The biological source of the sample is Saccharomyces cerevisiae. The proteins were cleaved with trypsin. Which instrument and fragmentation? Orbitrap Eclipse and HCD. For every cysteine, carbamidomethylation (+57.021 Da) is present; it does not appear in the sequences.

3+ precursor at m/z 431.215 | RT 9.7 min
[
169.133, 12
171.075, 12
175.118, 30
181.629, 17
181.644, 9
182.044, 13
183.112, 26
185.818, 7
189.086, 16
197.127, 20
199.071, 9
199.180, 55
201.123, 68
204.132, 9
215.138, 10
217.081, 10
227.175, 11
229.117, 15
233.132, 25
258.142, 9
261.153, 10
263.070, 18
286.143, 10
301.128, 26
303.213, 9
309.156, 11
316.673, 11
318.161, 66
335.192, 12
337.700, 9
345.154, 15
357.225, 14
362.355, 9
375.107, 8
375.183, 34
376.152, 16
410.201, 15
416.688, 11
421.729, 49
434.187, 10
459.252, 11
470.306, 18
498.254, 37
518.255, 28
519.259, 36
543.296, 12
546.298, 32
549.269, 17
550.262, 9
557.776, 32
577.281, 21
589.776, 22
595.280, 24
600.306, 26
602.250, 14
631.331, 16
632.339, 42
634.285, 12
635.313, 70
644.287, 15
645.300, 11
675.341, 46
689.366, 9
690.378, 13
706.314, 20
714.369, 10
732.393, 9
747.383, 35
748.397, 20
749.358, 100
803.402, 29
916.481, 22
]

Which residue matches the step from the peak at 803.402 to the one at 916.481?
For a gap of 113.079, the match is leucine or isoleucine (L/I), with residue mass 113.084.

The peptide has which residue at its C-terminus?
Lysine, i.e. K.

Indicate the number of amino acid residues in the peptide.
11 residues in total.

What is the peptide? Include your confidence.
IDM[+15.9949]LQEGGERK
Match probability: 99%

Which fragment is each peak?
{"201.123": "a2", "229.117": "b2", "303.213": "y2", "376.152": "b3", "546.298": "y5", "557.776": "y10-64^2+", "589.776": "y10^2+", "675.341": "y6", "803.402": "y7", "916.481": "y8"}

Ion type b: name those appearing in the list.
b2 and b3.

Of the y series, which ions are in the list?
y2, y5, y6, y7, y8 and y10.

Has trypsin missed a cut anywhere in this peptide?
1 missed: after R10.

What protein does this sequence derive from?
Vacuolar protein sorting-associated protein 21 (VPS21, P36017), residues 122 to 132.